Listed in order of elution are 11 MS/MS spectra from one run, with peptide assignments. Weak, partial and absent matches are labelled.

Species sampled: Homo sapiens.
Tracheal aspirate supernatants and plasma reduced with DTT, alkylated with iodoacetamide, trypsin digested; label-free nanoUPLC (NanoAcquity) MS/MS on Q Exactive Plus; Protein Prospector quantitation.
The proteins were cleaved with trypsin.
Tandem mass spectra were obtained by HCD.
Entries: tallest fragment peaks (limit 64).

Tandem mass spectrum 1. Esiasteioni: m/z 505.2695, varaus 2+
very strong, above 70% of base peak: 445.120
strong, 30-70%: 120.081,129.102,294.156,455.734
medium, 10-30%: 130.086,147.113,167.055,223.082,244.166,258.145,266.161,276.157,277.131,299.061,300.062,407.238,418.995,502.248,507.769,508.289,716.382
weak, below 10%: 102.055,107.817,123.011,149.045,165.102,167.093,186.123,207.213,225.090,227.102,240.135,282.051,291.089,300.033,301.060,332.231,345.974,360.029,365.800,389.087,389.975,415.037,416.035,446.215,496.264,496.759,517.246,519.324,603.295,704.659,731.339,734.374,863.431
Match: VH[Carbamidomethyl]LTPEEK, 65% or anything else, 35%
Identified fragments:
b2: 294.16
y1-18: 129.10
y7(2+): 455.73
y2-18: 258.15
y4: 502.25
y6: 716.38
y1: 147.11
y2: 276.16
b3: 407.24
b4: 508.29
y1-17: 130.09
a2: 266.16
imm E: 102.06
y5: 603.30
b7: 863.43
precursor-18(2+): 496.26
int(PE): 227.10
b6: 734.37
precursor-17(2+): 496.76

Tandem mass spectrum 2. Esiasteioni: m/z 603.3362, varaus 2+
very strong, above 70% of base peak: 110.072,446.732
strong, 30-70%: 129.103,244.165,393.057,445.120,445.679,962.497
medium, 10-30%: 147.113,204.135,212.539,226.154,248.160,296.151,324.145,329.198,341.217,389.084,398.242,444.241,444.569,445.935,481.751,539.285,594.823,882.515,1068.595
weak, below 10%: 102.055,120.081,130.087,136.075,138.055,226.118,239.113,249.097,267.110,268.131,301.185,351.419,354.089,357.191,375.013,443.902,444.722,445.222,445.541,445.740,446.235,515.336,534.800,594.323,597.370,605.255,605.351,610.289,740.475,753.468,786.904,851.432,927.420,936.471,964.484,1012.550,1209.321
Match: HWERPQKPK, 90%
Identified fragments:
imm H: 110.07
y2: 244.17
b7: 962.50
y1-18: 129.10
b2: 324.15
y8: 1068.60
y2-18: 226.15
a2: 296.15
precursor-17(2+): 594.82
y7: 882.52
y1: 147.11
b7(2+): 481.75
precursor-18(2+): 594.32
y6: 753.47
y5: 597.37
imm E: 102.06
y1-17: 130.09
y8(2+): 534.80

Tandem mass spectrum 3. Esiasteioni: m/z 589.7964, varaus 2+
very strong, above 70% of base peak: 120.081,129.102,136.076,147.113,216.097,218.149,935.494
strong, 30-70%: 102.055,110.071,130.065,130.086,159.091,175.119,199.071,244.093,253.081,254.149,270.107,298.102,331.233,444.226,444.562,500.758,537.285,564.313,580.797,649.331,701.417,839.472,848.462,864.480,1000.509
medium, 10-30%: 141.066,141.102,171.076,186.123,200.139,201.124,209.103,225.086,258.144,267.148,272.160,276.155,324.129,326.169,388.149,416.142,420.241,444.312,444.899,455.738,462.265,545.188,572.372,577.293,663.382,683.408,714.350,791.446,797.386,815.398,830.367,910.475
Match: [Carbamidomethyl]-GESGGAVFLER, 55% or GE[Carbamidomethyl]SGGAVFLER, 20% or anything else, 25%
Identified fragments (best match):
a2: 216.10
y9: 935.49
imm F: 120.08
y1: 175.12
b2: 244.09
y4: 564.31
imm E: 102.06
y8: 848.46
b4: 388.15
y5: 663.38
y7: 791.45

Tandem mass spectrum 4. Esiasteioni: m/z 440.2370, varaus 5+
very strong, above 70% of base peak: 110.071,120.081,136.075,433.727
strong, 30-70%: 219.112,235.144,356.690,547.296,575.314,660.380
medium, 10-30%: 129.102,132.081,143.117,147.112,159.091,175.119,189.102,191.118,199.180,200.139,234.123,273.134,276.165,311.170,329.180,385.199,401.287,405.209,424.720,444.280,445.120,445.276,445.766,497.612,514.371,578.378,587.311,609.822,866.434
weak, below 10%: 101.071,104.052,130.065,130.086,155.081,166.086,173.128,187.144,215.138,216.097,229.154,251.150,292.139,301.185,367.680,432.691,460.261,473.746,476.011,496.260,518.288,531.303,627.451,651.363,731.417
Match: GFQHLLH[Carbamidomethyl]TLNLPGHGLETR, 25% or GFQH[Carbamidomethyl]LLHTLNLPGHGLETR, 25% or [Carbamidomethyl]-GFQHLLHTLNLPGHGLETR, 15% or anything else, 35%
Identified fragments (best match):
imm F: 120.08
y8(2+): 433.73
imm H: 110.07
y5: 575.31
y6(2+): 356.69
y10(2+): 547.30
y2: 276.17
b10(2+): 609.82
y1: 175.12
int(TLN): 329.18
y3: 405.21
y7(2+): 385.20
int(TLN-18): 311.17
y8-18(2+): 424.72
y4: 518.29
int(PGH): 292.14
b8(2+): 496.26
imm Q: 101.07

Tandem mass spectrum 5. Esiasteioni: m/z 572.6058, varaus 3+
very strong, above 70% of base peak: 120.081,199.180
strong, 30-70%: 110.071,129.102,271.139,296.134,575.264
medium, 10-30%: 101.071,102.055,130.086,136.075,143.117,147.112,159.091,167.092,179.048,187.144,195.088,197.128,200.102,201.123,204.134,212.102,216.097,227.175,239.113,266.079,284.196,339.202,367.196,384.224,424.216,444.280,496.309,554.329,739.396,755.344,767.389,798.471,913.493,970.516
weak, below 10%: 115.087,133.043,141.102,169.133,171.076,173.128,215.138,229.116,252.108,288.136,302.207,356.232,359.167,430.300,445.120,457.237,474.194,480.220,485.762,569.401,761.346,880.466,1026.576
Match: [Carbamidomethyl]-DHLGFQVTWPDESK, 25% or DH[Carbamidomethyl]LGFQVTWPDESK, 10% or anything else, 65%
Identified fragments (best match):
imm F: 120.08
imm H: 110.07
y1-18: 129.10
y5: 575.26
imm W: 159.09
b3(2+): 212.10
y1: 147.11
y1-17: 130.09
imm Q: 101.07
b6: 755.34
imm E: 102.06
y5(2+): 288.14
b4: 480.22
y6: 761.35

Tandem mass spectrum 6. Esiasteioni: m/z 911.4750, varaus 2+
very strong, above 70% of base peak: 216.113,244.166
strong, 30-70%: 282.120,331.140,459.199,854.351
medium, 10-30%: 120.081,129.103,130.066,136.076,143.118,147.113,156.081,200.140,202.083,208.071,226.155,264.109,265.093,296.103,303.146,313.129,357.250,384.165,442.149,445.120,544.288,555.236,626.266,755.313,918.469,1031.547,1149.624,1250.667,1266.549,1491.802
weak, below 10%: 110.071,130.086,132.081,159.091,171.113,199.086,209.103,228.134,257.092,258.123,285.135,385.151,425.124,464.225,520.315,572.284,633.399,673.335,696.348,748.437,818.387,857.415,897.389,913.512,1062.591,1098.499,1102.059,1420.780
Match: [Carbamidomethyl]-WSAGLTSSQVDLYIPK, 75% or anything else, 25%
Identified fragments:
y2: 244.17
a1: 216.11
b4: 459.20
b2: 331.14
b2-18: 313.13
y11: 1250.67
int(GL-28): 143.12
y1-18: 129.10
y3: 357.25
y1: 147.11
imm Y: 136.08
y2-18: 226.16
b3-18: 384.17
y10: 1149.62
y14: 1491.80
a2: 303.15
int(QV-28): 200.14
a5: 544.29
b5: 572.28
y5: 633.40
y13: 1420.78
int(GL): 171.11
b6: 673.34
y4: 520.32
y9: 1062.59
y6: 748.44
imm W: 159.09
y1-17: 130.09
int(QV): 228.13

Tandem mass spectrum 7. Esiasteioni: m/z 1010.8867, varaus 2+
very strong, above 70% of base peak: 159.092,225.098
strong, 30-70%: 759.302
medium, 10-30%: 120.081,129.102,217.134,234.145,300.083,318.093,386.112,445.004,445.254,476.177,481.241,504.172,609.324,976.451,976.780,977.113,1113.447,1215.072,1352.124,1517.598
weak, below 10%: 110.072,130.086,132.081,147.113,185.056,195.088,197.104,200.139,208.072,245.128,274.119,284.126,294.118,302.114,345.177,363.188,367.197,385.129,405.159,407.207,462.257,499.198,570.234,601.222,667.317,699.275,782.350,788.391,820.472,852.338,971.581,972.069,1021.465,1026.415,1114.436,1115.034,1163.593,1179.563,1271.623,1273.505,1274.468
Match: no confident match

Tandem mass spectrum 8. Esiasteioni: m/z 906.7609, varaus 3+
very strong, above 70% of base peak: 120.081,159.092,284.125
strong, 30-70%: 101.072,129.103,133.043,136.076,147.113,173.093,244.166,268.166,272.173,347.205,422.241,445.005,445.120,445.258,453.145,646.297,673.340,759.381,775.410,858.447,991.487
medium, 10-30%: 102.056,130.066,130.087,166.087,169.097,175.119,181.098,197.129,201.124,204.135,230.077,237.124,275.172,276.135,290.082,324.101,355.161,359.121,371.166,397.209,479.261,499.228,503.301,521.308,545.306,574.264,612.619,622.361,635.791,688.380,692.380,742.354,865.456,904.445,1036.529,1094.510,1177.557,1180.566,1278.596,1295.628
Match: [Carbamidomethyl]-ANQQFLVYC[Carbamidomethyl]EIDGSGNGWTVFQK, 80% or anything else, 20%
Identified fragments:
imm W: 159.09
imm F: 120.08
imm Y: 136.08
y3: 422.24
b5: 646.30
y1: 147.11
b6: 759.38
a1: 101.07
y1-18: 129.10
int(YC[Carbamidomethyl]E): 453.15
imm C(cam): 133.04
b7: 858.45
b4: 499.23
y4-18: 503.30
y1-17: 130.09
b6-17: 742.35
y9: 1036.53
y5: 622.36
y22(2+): 1295.63
b3: 371.17
imm E: 102.06
y12-17: 1278.60
y2: 275.17
y11: 1180.57
y4: 521.31
y7: 865.46

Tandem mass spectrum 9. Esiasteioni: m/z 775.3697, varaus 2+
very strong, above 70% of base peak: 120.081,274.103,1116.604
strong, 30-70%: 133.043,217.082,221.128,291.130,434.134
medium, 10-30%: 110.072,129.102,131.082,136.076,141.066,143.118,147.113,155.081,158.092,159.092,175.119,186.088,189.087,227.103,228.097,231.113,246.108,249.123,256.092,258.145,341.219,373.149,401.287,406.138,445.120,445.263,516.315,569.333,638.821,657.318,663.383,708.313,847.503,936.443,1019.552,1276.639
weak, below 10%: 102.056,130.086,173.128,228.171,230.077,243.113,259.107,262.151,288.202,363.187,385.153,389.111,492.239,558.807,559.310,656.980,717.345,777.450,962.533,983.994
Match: [Carbamidomethyl]-TDC[Carbamidomethyl]PGDALFDLLR, 60% or TD[Carbamidomethyl]C[Carbamidomethyl]PGDALFDLLR, 15% or anything else, 25%
Identified fragments (best match):
y10: 1116.60
imm F: 120.08
b2: 274.10
b3: 434.13
imm C(cam): 133.04
a1: 131.08
y7: 847.50
a2: 246.11
b2-18: 256.09
y1: 175.12
y5: 663.38
y11(2+): 638.82
a3: 406.14
y3: 401.29
int(PG): 155.08
y11: 1276.64
y9: 1019.55
y1-17: 158.09
y4: 516.32
y10(2+): 558.81
y10(2+) M+1: 559.31
y2: 288.20
y8: 962.53

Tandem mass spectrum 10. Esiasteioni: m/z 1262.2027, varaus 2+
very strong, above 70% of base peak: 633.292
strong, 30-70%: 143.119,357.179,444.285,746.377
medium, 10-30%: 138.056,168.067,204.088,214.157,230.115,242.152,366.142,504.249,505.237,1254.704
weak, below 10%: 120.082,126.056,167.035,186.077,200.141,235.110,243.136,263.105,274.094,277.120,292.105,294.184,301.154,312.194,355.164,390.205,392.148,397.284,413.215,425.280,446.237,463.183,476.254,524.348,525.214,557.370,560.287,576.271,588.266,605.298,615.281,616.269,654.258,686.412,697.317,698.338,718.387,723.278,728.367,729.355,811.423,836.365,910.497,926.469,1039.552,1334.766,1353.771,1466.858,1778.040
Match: [Carbamidomethyl]-IADFELPTIIVPEQTIEIPSIK, 75% or anything else, 25%
Identified fragments:
b5: 633.29
b3: 357.18
b6: 746.38
y4: 444.29
a1: 143.12
y11: 1254.70
b2: 242.15
b4: 504.25
a2: 214.16
int(DFEL): 505.24
int(QT): 230.12
y12: 1353.77
int(DFE): 392.15
y13: 1466.86
a5: 605.30
int(FEL): 390.21
a4: 476.25
b8-18: 926.47
y16: 1778.04
b9-18: 1039.55
int(LPTI): 425.28
int(DF): 263.11
int(PTIIV): 524.35
y5: 557.37
imm F: 120.08
int(PEQTIE): 698.34
int(DF-28): 235.11
b5-18: 615.28
int(LPT-18): 294.18
int(LPT): 312.19
y6: 686.41
a6: 718.39
int(ADFE): 463.18
int(PEQ): 355.16
int(FE): 277.12
int(EL): 243.14
b6-18: 728.37

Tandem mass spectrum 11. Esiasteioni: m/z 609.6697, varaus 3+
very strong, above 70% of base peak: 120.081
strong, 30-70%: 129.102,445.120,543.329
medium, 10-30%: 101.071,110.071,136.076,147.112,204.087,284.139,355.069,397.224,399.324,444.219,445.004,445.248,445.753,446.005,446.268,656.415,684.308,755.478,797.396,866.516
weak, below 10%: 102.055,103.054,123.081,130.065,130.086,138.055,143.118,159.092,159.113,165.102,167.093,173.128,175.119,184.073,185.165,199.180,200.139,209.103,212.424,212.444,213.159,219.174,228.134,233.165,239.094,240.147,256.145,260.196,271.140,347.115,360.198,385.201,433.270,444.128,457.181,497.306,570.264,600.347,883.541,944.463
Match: [Carbamidomethyl]-DFHINLFQVLPWLK, 40% or DFH[Carbamidomethyl]INLFQVLPWLK, 25% or D[Carbamidomethyl]FHINLFQVLPWLK, 5% or anything else, 30%
Identified fragments (best match):
imm F: 120.08
y4: 543.33
y1-18: 129.10
b6: 797.40
imm H: 110.07
b5: 684.31
imm Q: 101.07
y6: 755.48
int(PW): 284.14
y3: 446.27
y5: 656.42
int(LPW): 397.22
y7-17: 866.52
y1: 147.11
y7: 883.54
y2: 260.20
int(VL-28): 185.17
y1-17: 130.09
imm W: 159.09
b7: 944.46
b3: 457.18
int(PW-28): 256.15
b4: 570.26
int(VL): 213.16
int(IN): 228.13
int(IN-28): 200.14